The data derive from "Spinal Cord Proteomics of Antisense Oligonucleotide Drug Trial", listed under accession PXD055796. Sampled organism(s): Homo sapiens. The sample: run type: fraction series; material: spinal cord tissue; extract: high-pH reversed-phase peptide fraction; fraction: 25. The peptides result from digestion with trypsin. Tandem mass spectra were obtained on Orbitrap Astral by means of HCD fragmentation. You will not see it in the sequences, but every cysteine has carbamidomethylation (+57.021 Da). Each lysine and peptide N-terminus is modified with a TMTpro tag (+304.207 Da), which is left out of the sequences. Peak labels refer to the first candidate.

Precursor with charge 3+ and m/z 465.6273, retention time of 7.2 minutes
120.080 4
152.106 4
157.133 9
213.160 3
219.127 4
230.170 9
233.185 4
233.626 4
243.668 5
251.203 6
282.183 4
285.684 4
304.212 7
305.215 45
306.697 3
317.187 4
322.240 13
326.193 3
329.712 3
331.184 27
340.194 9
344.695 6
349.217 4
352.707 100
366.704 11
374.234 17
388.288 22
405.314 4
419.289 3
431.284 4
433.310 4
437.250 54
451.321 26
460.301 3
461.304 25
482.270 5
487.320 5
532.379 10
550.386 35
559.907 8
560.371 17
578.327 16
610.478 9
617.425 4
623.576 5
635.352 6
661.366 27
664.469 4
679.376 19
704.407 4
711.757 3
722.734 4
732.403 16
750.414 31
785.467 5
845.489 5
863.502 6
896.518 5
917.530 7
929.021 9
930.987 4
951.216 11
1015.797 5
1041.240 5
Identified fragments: no ion series assigned
Top candidate: no reliable match
Neutral mass: 1393.860 Da